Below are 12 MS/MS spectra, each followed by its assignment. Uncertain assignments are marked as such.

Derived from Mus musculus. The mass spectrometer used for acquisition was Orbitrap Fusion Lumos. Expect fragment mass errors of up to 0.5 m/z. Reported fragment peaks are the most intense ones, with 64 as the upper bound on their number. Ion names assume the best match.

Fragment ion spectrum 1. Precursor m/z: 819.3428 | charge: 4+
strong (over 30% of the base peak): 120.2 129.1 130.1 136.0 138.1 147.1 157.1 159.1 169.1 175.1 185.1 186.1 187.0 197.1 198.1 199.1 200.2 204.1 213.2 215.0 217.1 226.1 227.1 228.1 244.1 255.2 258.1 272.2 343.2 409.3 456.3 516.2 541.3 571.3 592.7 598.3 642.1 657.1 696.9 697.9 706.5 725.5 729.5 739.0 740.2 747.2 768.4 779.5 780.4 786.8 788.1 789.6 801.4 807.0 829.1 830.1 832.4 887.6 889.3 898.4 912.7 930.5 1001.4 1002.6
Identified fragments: none made
Candidate: unassigned

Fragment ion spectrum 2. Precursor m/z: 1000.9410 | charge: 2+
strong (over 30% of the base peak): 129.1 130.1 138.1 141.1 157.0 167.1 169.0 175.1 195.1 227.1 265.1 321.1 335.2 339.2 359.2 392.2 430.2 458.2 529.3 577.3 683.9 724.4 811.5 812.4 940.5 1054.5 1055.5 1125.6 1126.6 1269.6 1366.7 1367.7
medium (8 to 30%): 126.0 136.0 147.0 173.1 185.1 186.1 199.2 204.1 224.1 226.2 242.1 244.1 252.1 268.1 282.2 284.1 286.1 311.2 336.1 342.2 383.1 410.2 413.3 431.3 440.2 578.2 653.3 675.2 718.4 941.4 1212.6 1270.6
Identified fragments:
359.2 → y3+ +PSR
430.2 → y4+ +A
577.3 → y5+ +F
724.4 → y6+ +F
811.5 → y7+ +S
940.5 → y8+ +E
1054.5 → y9+ +N
1125.6 → y10+ +A
1212.6 → y11+ +S
1269.6 → y12+ +G
1366.7 → y13+ +P
683.9 → y13++
244.1 → y2-H2O+
342.2 → y3-NH3+
413.3 → y4-NH3+
718.4 → y14-H3PO4++
185.1 → b2-H2O+
282.2 → b3-H2O+
175.1 → y1+ or a2+
812.4 → y7+ M+1
1055.5 → y9+ M+1
1270.6 → y12+ M+1
1367.7 → y13+ M+1
Candidate: TTPAPS[+79.9663]PGSANESFFAPSR (prob. 0.50) or TT[+79.9663]PAPSPGSANESFFAPSR (prob. 0.45)
These differ only in where the modification sits.
Protein: Mid1-interacting protein 1 (Mid1ip1, Q9CQ20)

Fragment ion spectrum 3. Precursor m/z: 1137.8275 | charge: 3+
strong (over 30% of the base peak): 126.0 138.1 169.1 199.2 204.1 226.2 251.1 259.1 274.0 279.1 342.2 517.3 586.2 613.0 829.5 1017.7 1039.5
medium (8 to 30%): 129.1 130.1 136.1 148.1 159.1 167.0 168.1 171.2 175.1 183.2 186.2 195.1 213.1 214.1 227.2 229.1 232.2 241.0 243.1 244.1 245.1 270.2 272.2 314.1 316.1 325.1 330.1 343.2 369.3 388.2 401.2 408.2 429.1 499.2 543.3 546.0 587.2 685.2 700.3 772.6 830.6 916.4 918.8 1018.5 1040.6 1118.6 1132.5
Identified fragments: none made
Candidate: no peptide assigned

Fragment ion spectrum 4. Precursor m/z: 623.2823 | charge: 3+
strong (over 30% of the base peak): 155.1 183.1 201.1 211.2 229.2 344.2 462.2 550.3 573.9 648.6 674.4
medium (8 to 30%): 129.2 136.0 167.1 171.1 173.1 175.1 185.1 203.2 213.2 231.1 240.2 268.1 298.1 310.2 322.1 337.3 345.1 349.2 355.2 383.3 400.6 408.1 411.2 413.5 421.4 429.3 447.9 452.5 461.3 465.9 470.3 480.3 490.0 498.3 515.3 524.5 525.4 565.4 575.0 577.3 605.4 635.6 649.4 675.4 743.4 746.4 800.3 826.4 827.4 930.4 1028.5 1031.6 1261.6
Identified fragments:
175.1 → y1+ +R
349.2 → y3+ +SS
462.2 → y4+ +L
577.3 → y5+ +D
674.4 → y6+ +P
421.4 → y7++ +S[+79.9663]
229.2 → b2+ +ID
344.2 → b3+ +D
743.4 → y7-H3PO4+
480.3 → y9-H3PO4++
211.2 → b2-H2O+
201.1 → a2+
429.3 → a4+
675.4 → y6+ M+1
Candidate: IDDIPGLSDTS[+79.9663]PDLSSR (prob. 0.90) or IDDIPGLSDT[+79.9663]SPDLSSR (prob. 0.05)
These differ only in where the modification sits.
Chemical formula: C74H123N20O34P | Protein: Solute carrier family 12 member 6 (Slc12a6, Q924N4)

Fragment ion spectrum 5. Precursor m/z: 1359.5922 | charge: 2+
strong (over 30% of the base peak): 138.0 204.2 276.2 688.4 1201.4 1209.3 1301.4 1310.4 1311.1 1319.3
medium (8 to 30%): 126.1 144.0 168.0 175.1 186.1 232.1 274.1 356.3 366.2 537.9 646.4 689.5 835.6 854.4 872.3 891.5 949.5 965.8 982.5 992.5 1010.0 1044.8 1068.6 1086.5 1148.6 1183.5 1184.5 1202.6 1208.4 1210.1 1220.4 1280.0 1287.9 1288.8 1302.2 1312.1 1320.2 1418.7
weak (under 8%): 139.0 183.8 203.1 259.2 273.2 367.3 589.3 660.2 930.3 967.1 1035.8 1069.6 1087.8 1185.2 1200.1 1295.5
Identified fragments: none made
Candidate: unidentified

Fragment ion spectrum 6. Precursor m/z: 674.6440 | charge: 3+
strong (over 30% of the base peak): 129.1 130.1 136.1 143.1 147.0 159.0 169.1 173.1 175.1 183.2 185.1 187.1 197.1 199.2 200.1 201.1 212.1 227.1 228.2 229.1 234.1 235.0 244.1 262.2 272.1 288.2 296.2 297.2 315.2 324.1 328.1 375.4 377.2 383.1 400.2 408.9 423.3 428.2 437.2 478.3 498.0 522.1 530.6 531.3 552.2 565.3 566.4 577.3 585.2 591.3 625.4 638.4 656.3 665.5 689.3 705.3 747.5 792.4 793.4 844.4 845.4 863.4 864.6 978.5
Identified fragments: none made
Candidate: not identified

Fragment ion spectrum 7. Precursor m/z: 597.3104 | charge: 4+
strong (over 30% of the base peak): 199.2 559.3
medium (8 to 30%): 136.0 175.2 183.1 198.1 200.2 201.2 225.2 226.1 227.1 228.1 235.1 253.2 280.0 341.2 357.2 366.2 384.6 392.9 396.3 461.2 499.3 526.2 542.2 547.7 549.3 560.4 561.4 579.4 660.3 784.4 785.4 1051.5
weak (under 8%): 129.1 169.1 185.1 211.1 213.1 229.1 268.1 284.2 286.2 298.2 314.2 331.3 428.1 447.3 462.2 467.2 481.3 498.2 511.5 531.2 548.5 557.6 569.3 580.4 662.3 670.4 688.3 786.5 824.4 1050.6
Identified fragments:
175.2 → y1+ +R
331.3 → y3+ +GV
559.3 → y5+ +PM
784.4 → y7+ +PQ
392.9 → y7++
227.1 → b2+ +II
341.2 → b3+ +N
511.5 → b5+ +LG
314.2 → y3-NH3+
542.2 → y5-NH3+
670.4 → y6-NH3+
199.2 → a2+
560.4 → y5+ M+1
785.4 → y7+ M+1
Candidate: IINLGPVHPGPLS[+79.9663]PEPQPMGVR at M+1 (prob. 0.99)
Chemical formula: C104H170N29O31PS | Protein: Type 1 phosphatidylinositol 4,5-bisphosphate 4-phosphatase (Pip4p1, Q3TWL2)

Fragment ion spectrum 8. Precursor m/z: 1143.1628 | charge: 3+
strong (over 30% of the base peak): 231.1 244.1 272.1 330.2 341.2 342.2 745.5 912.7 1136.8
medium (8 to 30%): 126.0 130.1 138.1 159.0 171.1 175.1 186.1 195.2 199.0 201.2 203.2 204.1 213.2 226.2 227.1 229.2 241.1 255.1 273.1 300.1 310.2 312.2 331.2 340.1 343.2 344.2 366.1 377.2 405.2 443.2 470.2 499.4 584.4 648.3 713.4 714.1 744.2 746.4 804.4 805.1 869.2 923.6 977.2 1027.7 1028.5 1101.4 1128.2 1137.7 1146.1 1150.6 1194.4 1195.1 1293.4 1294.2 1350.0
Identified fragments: none made
Candidate: none found

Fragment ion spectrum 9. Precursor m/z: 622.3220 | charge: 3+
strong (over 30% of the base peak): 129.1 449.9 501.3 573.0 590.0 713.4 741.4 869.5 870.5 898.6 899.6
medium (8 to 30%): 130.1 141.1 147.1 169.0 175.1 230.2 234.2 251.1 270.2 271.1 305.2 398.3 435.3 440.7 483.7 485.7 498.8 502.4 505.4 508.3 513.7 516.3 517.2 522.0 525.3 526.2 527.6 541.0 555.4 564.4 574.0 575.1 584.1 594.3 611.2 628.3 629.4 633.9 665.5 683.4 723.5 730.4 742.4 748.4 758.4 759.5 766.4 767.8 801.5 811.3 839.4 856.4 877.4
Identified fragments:
147.1 → y1+ +K
234.2 → y2+ +S
305.2 → y3+ +A
501.3 → y5+ +PV
251.1 → y5++
629.4 → y6+ +K
730.4 → y7+ +T
801.5 → y8+ +A
898.6 → y9+ +P
449.9 → y9++
839.4 → b7+
129.1 → y1-H2O+
169.0 → b2-H2O+
628.3 → b6-H3PO4+
741.4 → b7-H3PO4+
869.5 → b8-H3PO4+
435.3 → b8-H3PO4++
633.9 → b12-H3PO4++
811.3 → a7+ or b16-H3PO4++
590.0 → precursor-H3PO4+++
502.4 → y5+ M+1
742.4 → b7-H3PO4+ M+1
870.5 → b8-H3PO4+ M+1
899.6 → y9+ M+1
Candidate: ADS[+79.9663]RESLKPATKPVASK (prob. 0.65) or ADSRES[+79.9663]LKPATKPVASK (prob. 0.30)
These differ only in where the modification sits.
Protein: Microtubule-associated protein 1B (Map1b, P14873)

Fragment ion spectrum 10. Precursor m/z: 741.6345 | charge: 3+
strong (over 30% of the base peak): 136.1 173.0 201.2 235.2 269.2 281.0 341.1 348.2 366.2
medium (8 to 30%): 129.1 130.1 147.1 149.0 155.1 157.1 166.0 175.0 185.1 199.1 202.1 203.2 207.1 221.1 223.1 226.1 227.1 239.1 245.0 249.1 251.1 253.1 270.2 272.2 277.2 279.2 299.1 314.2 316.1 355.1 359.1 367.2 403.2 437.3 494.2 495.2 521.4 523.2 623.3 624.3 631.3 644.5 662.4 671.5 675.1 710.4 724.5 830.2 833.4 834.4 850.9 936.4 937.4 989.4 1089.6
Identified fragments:
269.2 → y2+ +HL
366.2 → y3+ +P
437.3 → y4+ +A
494.2 → y5+ +G
623.3 → y6+ +E
710.4 → y7+ +S
936.4 → y9+ +PE
671.5 → y12++ +HTS[+79.9663]
675.1 → y18+++
201.2 → b2+ +AE
316.1 → b3+ +D
403.2 → b4+ +S
644.5 → b11++
251.1 → y2-H2O+
348.2 → y3-H2O+
173.0 → a2+
136.1 → Y immonium
367.2 → y3+ M+1
Candidate: AEDSYTSQHTS[+79.9663]PESEGAPHL (prob. 0.55) or AEDSYT[+79.9663]SQHTSPESEGAPHL (prob. 0.15) or AEDSYTS[+79.9663]QHTSPESEGAPHL (prob. 0.15) or AEDSYTSQHT[+79.9663]SPESEGAPHL (prob. 0.10)
These differ only in where the modification sits.
Protein: Epidermal growth factor receptor kinase substrate 8-like protein 2 (Eps8l2, Q99K30)

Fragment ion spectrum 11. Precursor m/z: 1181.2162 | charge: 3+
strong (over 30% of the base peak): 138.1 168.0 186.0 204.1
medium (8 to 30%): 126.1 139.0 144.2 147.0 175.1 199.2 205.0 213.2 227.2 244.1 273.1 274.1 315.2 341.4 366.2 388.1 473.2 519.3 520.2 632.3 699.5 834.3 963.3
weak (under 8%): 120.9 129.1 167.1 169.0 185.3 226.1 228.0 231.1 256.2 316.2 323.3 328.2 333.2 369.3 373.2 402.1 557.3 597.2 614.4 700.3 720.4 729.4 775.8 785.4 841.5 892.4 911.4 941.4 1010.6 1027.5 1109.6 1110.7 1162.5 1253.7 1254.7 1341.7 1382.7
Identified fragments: none made
Candidate: no peptide assigned

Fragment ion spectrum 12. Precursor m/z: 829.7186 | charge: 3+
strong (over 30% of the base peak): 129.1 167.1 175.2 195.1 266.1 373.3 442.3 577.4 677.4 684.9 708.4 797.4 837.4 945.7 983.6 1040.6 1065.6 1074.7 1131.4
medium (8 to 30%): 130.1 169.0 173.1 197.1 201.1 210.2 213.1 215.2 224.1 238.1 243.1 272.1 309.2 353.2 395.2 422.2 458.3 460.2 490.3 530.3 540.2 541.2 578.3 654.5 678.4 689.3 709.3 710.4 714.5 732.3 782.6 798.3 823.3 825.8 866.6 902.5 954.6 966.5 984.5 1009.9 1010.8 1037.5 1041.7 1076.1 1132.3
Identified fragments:
175.2 → y1+ +R
373.3 → y3+ +PT
540.2 → y4+ +S[+79.9663]
442.3 → y4-H3PO4+
684.9 → y13-H3PO4++
866.6 → y16-H3PO4++
945.7 → y18-H3PO4++
1074.7 → y20-H3PO4++
224.1 → b2-H2O+
353.2 → b3-H2O+
797.4 → precursor-H3PO4+++
Candidate: KLEESASFESLSPSSRPDS[+79.9663]PTR (prob. 0.65) or KLEESASFESLS[+79.9663]PSSRPDSPTR (prob. 0.15) or KLEESASFESLSPS[+79.9663]SRPDSPTR (prob. 0.10)
These differ only in where the modification sits.
Protein: Adenomatous polyposis coli protein (Apc, Q61315)